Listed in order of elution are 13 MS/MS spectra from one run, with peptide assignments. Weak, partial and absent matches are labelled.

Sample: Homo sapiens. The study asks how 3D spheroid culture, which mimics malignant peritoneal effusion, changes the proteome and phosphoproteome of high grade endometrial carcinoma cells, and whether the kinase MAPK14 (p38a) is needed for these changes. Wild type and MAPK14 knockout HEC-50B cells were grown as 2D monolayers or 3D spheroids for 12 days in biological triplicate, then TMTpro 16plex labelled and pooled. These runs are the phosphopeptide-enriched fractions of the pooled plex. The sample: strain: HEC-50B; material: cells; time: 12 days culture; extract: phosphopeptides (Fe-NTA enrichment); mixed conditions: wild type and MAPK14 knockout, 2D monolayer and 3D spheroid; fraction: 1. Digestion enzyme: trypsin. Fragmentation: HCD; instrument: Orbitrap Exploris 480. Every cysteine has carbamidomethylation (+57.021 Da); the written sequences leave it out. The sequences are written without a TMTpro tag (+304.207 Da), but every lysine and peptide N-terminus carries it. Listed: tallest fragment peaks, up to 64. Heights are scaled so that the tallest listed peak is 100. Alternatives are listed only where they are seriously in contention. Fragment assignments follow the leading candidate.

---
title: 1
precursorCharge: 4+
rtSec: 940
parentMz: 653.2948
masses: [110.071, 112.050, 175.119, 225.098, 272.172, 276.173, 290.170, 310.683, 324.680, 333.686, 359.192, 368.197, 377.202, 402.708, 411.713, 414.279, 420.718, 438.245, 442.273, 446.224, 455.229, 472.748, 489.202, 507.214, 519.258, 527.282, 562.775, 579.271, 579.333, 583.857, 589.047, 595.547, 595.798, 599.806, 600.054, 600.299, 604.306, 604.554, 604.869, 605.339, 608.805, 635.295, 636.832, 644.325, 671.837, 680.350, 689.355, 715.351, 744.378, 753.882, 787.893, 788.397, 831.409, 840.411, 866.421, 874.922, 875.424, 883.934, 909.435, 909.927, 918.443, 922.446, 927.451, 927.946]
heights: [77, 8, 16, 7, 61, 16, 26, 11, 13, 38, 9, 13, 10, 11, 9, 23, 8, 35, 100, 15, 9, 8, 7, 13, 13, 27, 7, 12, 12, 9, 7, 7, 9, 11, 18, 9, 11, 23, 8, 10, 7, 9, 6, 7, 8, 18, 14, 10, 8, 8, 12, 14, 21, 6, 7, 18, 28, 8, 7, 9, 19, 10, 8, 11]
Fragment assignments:
* 175.119 = y1
* 272.172 = y2
* 442.273 = b1
* 579.333 = b2
* 290.170 = b2++
* 438.245 = y4-H3PO4
* 689.355 = y13-H3PO4++
* 840.411 = y16-H3PO4++
* 883.934 = y17-H3PO4++
* 324.680 = b3-H3PO4++
* 368.197 = b4-H3PO4++
* 411.713 = b5-H3PO4++
* 455.229 = b6-H3PO4++
* 519.258 = b7-H3PO4++
* 562.775 = b8-H3PO4++
* 414.279 = a1
* 225.098 = internal-HS
* 110.071 = Imm-H
Ranked matches: {"HHS[Phospho]SSSQSGSSIQRHSPS[Phospho]PR": 0.35, "HHSS[Phospho]SSQSGSSIQRHSPS[Phospho]PR": 0.30, "HHSSSS[Phospho]QSGSSIQRHSPS[Phospho]PR": 0.10, "HHSSS[Phospho]SQSGSSIQRHSPS[Phospho]PR": 0.05}
The fragments leave the site open.
From protein: Zinc finger CCCH domain-containing protein 13 (ZC3H13, Q5T200) | Species: Homo sapiens

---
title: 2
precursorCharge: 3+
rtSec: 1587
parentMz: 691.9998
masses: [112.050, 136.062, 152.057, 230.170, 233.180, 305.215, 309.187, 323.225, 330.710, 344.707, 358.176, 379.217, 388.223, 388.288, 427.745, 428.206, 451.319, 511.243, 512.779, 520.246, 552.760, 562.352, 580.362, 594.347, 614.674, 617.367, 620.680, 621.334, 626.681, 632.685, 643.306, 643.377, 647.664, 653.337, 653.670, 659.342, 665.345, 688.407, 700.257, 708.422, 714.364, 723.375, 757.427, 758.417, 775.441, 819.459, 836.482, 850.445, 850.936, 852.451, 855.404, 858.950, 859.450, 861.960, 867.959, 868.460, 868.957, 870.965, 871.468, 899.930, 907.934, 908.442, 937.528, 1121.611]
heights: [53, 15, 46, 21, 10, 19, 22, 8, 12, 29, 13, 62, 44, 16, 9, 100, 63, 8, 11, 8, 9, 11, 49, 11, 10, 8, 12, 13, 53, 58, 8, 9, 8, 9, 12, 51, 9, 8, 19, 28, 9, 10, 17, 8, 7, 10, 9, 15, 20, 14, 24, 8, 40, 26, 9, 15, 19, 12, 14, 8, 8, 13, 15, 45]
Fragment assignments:
* 451.319 = y1
* 580.362 = y2
* 708.422 = y3
* 836.482 = y4
* 937.528 = y5
* 512.779 = y6++
* 1121.611 = y7
* 358.176 = b3++
* 562.352 = y2-H2O
* 819.459 = y4-NH3
* 617.367 = b3-H3PO4
* 309.187 = b3-H3PO4++
* 688.407 = b4-H3PO4
* 344.707 = b4-H3PO4++
* 855.404 = b5-H3PO4
* 428.206 = b5-H3PO4++
* 520.246 = b7-H3PO4++
* 659.342 = prec-H3PO4+++
* 305.215 = tag ion
Ranked matches: {"SRS[Phospho]AS[Phospho]PSTQQEK": 0.50, "S[Phospho]RSAS[Phospho]PSTQQEK": 0.45}
The fragments leave the site open.
From protein: Protein AF-17 (MLLT6, P55198) | Species: Homo sapiens

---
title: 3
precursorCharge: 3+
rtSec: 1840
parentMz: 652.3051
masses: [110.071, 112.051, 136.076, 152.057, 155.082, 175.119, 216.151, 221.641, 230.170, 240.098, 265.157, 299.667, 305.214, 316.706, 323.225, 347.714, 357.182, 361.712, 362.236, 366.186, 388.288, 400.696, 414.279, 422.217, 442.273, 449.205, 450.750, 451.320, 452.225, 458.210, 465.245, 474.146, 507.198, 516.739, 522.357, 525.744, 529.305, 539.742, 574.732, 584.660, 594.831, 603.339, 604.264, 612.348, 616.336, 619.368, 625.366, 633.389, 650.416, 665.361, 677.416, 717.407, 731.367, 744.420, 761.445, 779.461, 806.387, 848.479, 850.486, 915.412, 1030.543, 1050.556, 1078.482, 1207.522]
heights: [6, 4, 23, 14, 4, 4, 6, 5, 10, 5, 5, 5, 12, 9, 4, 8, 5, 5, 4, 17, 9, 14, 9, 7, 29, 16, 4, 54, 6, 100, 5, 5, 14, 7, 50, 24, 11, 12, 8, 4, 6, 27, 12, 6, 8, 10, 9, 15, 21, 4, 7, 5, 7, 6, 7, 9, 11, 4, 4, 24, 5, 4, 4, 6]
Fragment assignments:
* 451.320 = y1
* 522.357 = y2
* 650.416 = y3
* 779.461 = y4
* 442.273 = b1
* 221.641 = b1++
* 529.305 = b2
* 265.157 = b2++
* 616.336 = b3
* 731.367 = b4
* 366.186 = b4++
* 507.198 = b6++
* 633.389 = y3-NH3
* 761.445 = y4-H2O
* 299.667 = b3-H2O++
* 357.182 = b4-H2O++
* 400.696 = b5-H3PO4++
* 915.412 = b6-H3PO4
* 458.210 = b6-H3PO4++
* 1078.482 = b7-H3PO4
* 539.742 = b7-H3PO4++
* 1207.522 = b8-H3PO4
* 604.264 = b8-H3PO4++
* 414.279 = a1
* 110.071 = Imm-H
* 136.076 = Imm-Y
* 305.214 = tag ion
Ranked matches: {"HSSDS[Phospho]DYEQAK": 0.95}
Molecular formula: C67[13C]14H126N17[15N]4O32P | Calculated monoisotopic mass: 1953.8966 Da | Mass error: -1.6 ppm | From protein: BMP-2-inducible protein kinase (BMP2K, Q9NSY1) | Species: Homo sapiens

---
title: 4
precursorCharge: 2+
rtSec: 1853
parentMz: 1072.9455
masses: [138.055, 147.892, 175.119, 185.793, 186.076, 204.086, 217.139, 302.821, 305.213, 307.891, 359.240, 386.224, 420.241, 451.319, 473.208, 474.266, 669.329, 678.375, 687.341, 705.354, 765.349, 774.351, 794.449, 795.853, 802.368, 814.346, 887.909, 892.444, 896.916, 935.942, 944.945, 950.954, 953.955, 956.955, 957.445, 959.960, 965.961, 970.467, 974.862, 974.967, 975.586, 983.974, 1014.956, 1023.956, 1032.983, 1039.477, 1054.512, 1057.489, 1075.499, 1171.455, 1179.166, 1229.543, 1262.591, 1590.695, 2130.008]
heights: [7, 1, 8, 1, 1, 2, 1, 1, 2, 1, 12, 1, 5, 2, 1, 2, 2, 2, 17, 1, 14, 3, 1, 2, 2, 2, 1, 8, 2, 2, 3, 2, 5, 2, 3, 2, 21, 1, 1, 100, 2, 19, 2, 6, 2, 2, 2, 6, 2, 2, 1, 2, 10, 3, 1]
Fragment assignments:
* 175.119 = y1
* 359.240 = y3
* 474.266 = y4
* 420.241 = b1
* 892.444 = b6
* 687.341 = y7-H3PO4
* 802.368 = y8-H3PO4
* 814.346 = y16-H3PO4++
* 1262.591 = b10-H3PO4
* 1023.956 = prec-H3PO4++
* 305.213 = tag ion
Ranked matches: {"DSGRGDS[Phospho]VSDSGS[Phospho]DALR": 0.25, "DS[Phospho]GRGDSVSDSGS[Phospho]DALR": 0.20, "DSGRGDSVS[Phospho]DSGS[Phospho]DALR": 0.15, "DSGRGDS[Phospho]VSDS[Phospho]GSDALR": 0.10, "anything else": 0.30}
The fragments leave the site open.

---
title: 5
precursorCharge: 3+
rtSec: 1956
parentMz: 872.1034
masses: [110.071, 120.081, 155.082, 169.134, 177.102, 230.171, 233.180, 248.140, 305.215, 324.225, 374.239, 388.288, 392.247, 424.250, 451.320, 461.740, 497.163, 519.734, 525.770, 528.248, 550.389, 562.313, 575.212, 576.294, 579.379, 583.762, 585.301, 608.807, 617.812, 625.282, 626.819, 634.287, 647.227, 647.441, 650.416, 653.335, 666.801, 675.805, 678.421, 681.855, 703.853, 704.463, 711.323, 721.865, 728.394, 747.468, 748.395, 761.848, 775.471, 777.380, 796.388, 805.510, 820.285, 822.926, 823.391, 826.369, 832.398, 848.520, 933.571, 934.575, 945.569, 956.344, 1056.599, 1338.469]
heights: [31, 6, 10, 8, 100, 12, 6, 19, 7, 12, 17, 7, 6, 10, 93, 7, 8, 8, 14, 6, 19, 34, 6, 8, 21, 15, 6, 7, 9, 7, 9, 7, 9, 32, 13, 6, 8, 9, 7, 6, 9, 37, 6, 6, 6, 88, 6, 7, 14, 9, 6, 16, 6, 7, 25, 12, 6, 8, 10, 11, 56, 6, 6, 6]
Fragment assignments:
* 451.320 = y1
* 579.379 = y2
* 650.416 = y3
* 747.468 = y4
* 374.239 = y4++
* 848.520 = y5
* 945.569 = y6
* 392.247 = b1
* 519.734 = b7++
* 583.762 = b8++
* 634.287 = b9++
* 1056.599 = y7-H2O
* 562.313 = b3-H3PO4
* 826.369 = b5-H2O
* 585.301 = b9-H3PO4++
* 625.282 = b9-H2O++
* 675.805 = b10-H2O++
* 711.323 = b11-H2O++
* 721.865 = b12-H3PO4++
* 761.848 = b12-H2O++
* 110.071 = Imm-H
* 305.215 = tag ion
Ranked matches: {"SST[Phospho]PSHGQTTATEPTPAQK": 0.65, "SS[Phospho]TPSHGQTTATEPTPAQK": 0.25}
The fragments leave the site open.
From protein: B-cell CLL/lymphoma 9 protein (BCL9, O00512) | Species: Homo sapiens

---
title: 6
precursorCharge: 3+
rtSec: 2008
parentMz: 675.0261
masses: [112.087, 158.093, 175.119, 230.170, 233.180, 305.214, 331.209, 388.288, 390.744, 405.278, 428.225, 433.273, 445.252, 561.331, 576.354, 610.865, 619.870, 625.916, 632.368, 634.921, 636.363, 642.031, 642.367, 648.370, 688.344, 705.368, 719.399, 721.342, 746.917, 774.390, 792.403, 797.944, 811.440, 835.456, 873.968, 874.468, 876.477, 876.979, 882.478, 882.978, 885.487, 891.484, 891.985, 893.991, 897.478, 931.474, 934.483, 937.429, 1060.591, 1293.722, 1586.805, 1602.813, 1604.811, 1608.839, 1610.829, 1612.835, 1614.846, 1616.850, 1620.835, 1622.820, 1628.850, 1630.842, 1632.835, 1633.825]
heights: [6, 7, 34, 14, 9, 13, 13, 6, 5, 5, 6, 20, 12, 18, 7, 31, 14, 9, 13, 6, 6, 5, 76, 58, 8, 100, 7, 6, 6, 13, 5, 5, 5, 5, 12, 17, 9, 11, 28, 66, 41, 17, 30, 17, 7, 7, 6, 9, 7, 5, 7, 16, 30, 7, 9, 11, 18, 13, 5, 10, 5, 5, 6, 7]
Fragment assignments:
* 175.119 = y1
* 331.209 = y3
* 445.252 = y4
* 705.368 = y6
* 433.273 = b1
* 561.331 = b2
* 632.368 = b3
* 719.399 = b4
* 576.354 = b5++
* 158.093 = y1-NH3
* 428.225 = y4-NH3
* 688.344 = y6-NH3
* 774.390 = y7-H3PO4
* 1293.722 = y9-H3PO4
* 746.917 = y11-H3PO4++
* 610.865 = b6-H3PO4++
* 797.944 = b9-H3PO4++
* 405.278 = a1
* 642.367 = prec-H3PO4+++
* 112.087 = Imm-R-NH3
* 305.214 = tag ion
Ranked matches: {"QQASKS[Phospho]PYNGVR": 0.99}
Molecular formula: C72[13C]14H142N21[15N]4O28P | Calculated monoisotopic mass: 2022.0545 Da | Mass error: +1.0 ppm | From protein: Cyclin-L1 (CCNL1, Q9UK58) | Species: Homo sapiens

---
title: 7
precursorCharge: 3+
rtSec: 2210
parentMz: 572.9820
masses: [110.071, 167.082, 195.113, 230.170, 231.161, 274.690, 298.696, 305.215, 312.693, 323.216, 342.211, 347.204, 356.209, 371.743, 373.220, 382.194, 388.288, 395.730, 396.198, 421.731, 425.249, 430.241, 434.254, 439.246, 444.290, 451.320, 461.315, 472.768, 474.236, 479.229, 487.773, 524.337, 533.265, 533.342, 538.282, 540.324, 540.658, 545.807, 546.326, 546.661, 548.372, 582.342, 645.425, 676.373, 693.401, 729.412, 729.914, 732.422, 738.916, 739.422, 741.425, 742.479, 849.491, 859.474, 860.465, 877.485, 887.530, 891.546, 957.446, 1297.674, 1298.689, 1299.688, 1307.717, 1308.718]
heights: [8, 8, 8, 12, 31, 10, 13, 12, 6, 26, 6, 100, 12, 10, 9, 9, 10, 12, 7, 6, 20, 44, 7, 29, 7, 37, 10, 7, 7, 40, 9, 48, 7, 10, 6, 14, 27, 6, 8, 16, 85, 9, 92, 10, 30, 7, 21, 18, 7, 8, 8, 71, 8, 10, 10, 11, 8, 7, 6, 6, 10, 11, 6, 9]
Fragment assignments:
* 451.320 = y1
* 548.372 = y2
* 274.690 = y2++
* 645.425 = y3
* 323.216 = y3++
* 742.479 = y4
* 371.743 = y4++
* 461.315 = b1
* 231.161 = b1++
* 312.693 = b2++
* 538.282 = y7-H2O++
* 693.401 = b3-H3PO4
* 347.204 = b3-H3PO4++
* 395.730 = b4-H3PO4++
* 877.485 = b5-H3PO4
* 957.446 = b5-H2O
* 439.246 = b5-H3PO4++
* 479.229 = b5-H2O++
* 487.773 = b6-H3PO4++
* 540.324 = prec-H3PO4+++
* 195.113 = internal-PP
* 305.215 = tag ion
* 540.658 = prec-H3PO4+++ M+1
Ranked matches: {"RYS[Phospho]PSPPPK": 0.99}
Molecular formula: C63[13C]14H124N15[15N]4O22P | Calculated monoisotopic mass: 1715.9257 Da | Mass error: -0.9 ppm | From protein: Serine/arginine repetitive matrix protein 1 (SRRM1, Q8IYB3) | Species: Homo sapiens

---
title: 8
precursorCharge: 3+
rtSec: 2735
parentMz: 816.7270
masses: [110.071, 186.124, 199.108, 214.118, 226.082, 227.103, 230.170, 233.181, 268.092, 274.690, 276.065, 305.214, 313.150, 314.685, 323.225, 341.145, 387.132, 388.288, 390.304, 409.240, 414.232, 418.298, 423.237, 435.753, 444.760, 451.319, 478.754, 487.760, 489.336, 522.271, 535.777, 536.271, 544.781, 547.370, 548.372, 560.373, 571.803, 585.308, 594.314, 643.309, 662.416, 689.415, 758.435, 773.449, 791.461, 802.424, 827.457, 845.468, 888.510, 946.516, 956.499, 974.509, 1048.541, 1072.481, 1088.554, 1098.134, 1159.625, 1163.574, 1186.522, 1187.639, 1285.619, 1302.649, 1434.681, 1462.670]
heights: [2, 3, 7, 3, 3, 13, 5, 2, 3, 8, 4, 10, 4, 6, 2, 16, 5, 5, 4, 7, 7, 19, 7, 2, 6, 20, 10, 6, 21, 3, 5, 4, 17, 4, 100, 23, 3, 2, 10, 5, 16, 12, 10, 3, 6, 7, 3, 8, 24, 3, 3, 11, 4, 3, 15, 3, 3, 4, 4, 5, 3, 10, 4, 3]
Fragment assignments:
* 451.319 = y1
* 548.372 = y2
* 274.690 = y2++
* 662.416 = y3
* 791.461 = y4
* 888.510 = y5
* 444.760 = y5++
* 1048.541 = y6
* 1163.574 = y7
* 418.298 = b1
* 489.336 = b2
* 560.373 = b3
* 689.415 = b4
* 1072.481 = b7
* 1186.522 = b8
* 773.449 = y4-H2O
* 435.753 = y5-H2O++
* 758.435 = b5-H3PO4
* 845.468 = b6-H3PO4
* 974.509 = b7-H3PO4
* 1088.554 = b8-H3PO4
* 1302.649 = b10-H3PO4
* 1462.670 = b11-H3PO4
* 390.304 = a1
* 186.124 = internal-NV-CO
* 199.108 = internal-PE-CO
* 214.118 = internal-NV
* 227.103 = internal-PE
* 276.065 = internal-DC
* 341.145 = internal-PEN
* 387.132 = internal-CPE
* 305.214 = tag ion
Ranked matches: {"IAAES[Phospho]SENVDCPENPK": 0.75, "IAAESS[Phospho]ENVDCPENPK": 0.25}
The fragments leave the site open.
From protein: Leucine-rich repeat flightless-interacting protein 1 (LRRFIP1, Q32MZ4) | Species: Homo sapiens

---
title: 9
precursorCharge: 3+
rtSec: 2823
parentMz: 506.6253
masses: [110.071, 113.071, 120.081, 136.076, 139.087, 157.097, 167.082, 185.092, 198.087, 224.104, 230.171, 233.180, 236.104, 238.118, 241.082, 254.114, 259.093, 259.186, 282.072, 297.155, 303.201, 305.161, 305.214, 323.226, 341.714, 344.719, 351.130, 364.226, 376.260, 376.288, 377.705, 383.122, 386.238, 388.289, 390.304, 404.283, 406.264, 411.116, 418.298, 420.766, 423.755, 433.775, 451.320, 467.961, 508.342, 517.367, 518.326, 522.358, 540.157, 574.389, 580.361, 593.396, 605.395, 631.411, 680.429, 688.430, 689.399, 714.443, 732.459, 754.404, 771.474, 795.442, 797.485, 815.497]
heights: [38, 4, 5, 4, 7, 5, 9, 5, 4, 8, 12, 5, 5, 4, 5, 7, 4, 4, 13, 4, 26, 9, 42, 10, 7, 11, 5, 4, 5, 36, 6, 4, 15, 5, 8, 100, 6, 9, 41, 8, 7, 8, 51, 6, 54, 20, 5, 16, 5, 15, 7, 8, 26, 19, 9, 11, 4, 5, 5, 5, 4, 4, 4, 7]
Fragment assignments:
* 451.320 = y1
* 508.342 = y2
* 605.395 = y3
* 303.201 = y3++
* 418.298 = b1
* 517.367 = b2
* 574.389 = b3
* 631.411 = b4
* 732.459 = b5
* 688.430 = y4-H3PO4
* 344.719 = y4-H3PO4++
* 423.755 = y6-H3PO4++
* 714.443 = b5-H2O
* 815.497 = b6-H3PO4
* 390.304 = a1
* 305.214 = tag ion
Ranked matches: {"LVGGTT[Phospho]PGK": 0.98}
Molecular formula: C52[13C]14H115N12[15N]4O21P | Calculated monoisotopic mass: 1516.8511 Da | Mass error: +1.9 ppm | From protein: Succinate--CoA ligase [ADP/GDP-forming] subunit alpha, mitochondrial (SUCLG1, P53597) | Species: Homo sapiens

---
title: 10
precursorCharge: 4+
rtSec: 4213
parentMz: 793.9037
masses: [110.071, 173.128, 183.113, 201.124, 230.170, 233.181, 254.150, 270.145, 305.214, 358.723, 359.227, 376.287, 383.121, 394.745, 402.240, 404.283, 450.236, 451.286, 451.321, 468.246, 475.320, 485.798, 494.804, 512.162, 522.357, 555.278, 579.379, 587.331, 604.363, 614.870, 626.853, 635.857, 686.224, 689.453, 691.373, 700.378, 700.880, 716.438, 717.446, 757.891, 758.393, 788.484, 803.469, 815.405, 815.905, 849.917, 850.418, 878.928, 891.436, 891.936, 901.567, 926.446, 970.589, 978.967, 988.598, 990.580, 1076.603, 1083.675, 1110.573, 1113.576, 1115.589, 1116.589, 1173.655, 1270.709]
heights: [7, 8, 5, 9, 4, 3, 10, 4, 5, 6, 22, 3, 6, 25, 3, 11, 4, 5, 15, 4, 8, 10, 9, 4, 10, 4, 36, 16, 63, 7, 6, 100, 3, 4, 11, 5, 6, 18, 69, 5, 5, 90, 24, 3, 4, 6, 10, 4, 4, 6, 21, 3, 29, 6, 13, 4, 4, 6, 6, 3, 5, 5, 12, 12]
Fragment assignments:
* 451.321 = y1
* 522.357 = y2
* 579.379 = y3
* 716.438 = y4
* 358.723 = y4++
* 803.469 = y5
* 402.240 = y5++
* 1076.603 = y8
* 1173.655 = y9
* 587.331 = y9++
* 1270.709 = y10
* 635.857 = y10++
* 700.378 = y11++
* 757.891 = y12++
* 815.405 = y13++
* 404.283 = b1
* 475.320 = b2
* 604.363 = b3
* 717.446 = b4
* 788.484 = b5
* 901.567 = b6
* 988.598 = b7
* 626.853 = y10-H2O++
* 691.373 = y11-H2O++
* 849.917 = y14-H3PO4++
* 970.589 = b7-H2O
* 1083.675 = b8-H2O
* 376.287 = a1
* 689.453 = a4
* 173.128 = internal-LS-CO
* 183.113 = internal-LS-H2O
* 201.124 = internal-LS
* 468.246 = internal-PPSSV
* 555.278 = internal-PPSSVS
* 110.071 = Imm-H
* 305.214 = tag ion
* 700.880 = y11++ M+1
* 758.393 = y12++ M+1
* 815.905 = y13++ M+1
* 850.418 = y14-H3PO4++ M+1
Ranked matches: {"VAELALSLSSTS[Phospho]DDEPPSSVSHGAK": 0.60, "VAELALSLSS[Phospho]TSDDEPPSSVSHGAK": 0.15, "VAELALSLS[Phospho]STSDDEPPSSVSHGAK": 0.15, "VAELALSLSST[Phospho]SDDEPPSSVSHGAK": 0.05}
The fragments leave the site open.
From protein: Cap-specific mRNA (nucleoside-2'-O-)-methyltransferase 1 (CMTR1, Q8N1G2) | Species: Homo sapiens

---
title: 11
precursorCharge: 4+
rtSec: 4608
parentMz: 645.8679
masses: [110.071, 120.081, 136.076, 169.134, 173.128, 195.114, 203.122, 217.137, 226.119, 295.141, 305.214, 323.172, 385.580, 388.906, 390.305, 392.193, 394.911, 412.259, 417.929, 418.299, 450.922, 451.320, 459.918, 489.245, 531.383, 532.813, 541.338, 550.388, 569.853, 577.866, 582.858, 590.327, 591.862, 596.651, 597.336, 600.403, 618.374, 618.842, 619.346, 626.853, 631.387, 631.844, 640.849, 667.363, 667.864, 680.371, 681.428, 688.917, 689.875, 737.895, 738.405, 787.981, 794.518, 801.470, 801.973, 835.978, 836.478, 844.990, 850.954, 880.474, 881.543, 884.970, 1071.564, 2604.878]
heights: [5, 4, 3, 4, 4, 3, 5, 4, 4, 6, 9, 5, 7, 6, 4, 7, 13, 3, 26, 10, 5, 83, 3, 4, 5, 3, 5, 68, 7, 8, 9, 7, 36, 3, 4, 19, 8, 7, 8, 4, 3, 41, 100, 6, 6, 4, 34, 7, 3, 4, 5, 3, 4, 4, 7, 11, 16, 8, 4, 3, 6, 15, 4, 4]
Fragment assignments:
* 451.320 = y1
* 550.388 = y2
* 681.428 = y3
* 794.518 = y4
* 881.543 = y5
* 418.299 = b1
* 531.383 = b2
* 532.813 = b6++
* 590.327 = b7++
* 640.849 = b8++
* 600.403 = b3-H3PO4
* 680.371 = b3-H2O
* 541.338 = b7-H3PO4++
* 591.862 = b8-H3PO4++
* 631.844 = b8-H2O++
* 688.917 = b10-H3PO4++
* 801.470 = b12-H3PO4++
* 844.990 = b13-H3PO4++
* 884.970 = b13-H2O++
* 390.305 = a1
* 195.114 = internal-PP
* 226.119 = internal-PQ
* 323.172 = internal-PPQ
* 305.214 = tag ion
* 801.973 = b12-H3PO4++ M+1
Ranked matches: {"LLS[Phospho]PLRDTPPPQSLMVK": 0.99}
Molecular formula: C101[13C]14H197N24[15N]4O33PS | Calculated monoisotopic mass: 2579.4407 Da | Mass error: +0.7 ppm | From protein: AF4/FMR2 family member 1 (AFF1, P51825) | Species: Homo sapiens

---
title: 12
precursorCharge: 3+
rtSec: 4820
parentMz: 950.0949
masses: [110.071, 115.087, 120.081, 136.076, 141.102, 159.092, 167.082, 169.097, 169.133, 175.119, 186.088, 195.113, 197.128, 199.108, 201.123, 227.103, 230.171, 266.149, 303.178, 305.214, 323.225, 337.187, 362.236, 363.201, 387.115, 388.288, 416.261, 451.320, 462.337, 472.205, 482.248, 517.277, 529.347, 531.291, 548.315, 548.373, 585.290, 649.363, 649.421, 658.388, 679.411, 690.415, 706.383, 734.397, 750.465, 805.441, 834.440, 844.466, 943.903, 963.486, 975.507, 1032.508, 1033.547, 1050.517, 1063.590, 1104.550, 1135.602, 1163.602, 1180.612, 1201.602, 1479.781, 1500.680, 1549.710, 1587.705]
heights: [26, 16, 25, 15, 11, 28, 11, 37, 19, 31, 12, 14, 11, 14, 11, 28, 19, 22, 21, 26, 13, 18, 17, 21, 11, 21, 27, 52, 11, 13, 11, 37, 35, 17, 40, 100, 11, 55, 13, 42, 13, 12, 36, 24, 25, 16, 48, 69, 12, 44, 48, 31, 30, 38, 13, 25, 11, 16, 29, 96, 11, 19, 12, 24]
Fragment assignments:
* 175.119 = y1
* 303.178 = y2
* 416.261 = y3
* 529.347 = y4
* 658.388 = y5
* 844.466 = y6
* 975.507 = y7
* 1104.550 = y8
* 1201.602 = y9
* 362.236 = b1
* 548.315 = b2
* 649.363 = b3
* 706.383 = b4
* 834.440 = b5
* 963.486 = b6
* 1050.517 = b7
* 1163.602 = b8
* 1500.680 = y12-H3PO4
* 1587.705 = y13-H3PO4
* 1032.508 = b7-H2O
* 1549.710 = b12-H3PO4
* 1135.602 = a8
* 186.088 = internal-GQ
* 199.108 = internal-PE-CO
* 201.123 = internal-SL
* 227.103 = internal-PE
* 159.092 = Imm-W
* 305.214 = tag ion
Ranked matches: {"GWTGQESLSDS[Phospho]DPEMWELLQR": 0.85, "GWTGQESLS[Phospho]DSDPEMWELLQR": 0.15}
The fragments leave the site open.
Molecular formula: C114[13C]7H184N29[15N]2O44PS | Calculated monoisotopic mass: 2847.2747 Da | Mass error: -4.2 ppm | From protein: Serine hydroxymethyltransferase, mitochondrial (SHMT2, P34897) | Species: Homo sapiens

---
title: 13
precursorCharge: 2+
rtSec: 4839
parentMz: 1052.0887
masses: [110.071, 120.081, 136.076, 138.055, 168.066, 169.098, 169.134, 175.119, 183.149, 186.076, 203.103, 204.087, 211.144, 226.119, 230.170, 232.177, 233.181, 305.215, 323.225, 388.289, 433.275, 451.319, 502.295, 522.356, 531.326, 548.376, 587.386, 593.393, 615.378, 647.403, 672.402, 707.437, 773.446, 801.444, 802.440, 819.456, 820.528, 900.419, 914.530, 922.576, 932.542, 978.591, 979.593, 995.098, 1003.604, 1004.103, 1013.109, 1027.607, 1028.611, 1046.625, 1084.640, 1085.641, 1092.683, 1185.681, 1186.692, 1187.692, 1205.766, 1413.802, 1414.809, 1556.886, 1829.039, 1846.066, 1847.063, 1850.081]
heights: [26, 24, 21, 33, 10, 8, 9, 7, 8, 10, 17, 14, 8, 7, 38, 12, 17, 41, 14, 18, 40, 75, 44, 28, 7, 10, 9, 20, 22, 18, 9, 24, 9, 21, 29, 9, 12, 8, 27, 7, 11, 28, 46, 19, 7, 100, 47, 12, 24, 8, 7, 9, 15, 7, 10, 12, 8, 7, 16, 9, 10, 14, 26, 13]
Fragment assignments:
* 451.319 = y1
* 522.356 = y2
* 593.393 = y3
* 707.437 = y4
* 820.528 = y5
* 978.591 = y7
* 433.275 = b1
* 502.295 = b2-H3PO4
* 615.378 = b3-H3PO4
* 672.402 = b4-H3PO4
* 801.444 = b5-H3PO4
* 914.530 = b6-H3PO4
* 1027.607 = b7-H3PO4
* 1084.640 = b8-H3PO4
* 1185.681 = b9-H3PO4
* 305.215 = tag ion
* 1085.641 = b8-H3PO4 M+1
* 1186.692 = b9-H3PO4 M+1
* 1187.692 = b9-H3PO4 M+2
Ranked matches: {"QS[Phospho]LGELIGTLNAAK": 0.99}
Molecular formula: C77[13C]14H158N19[15N]4O30P | Calculated monoisotopic mass: 2102.1634 Da | Mass error: -0.2 ppm | From protein: Triosephosphate isomerase (TPI1, P60174) | Species: Homo sapiens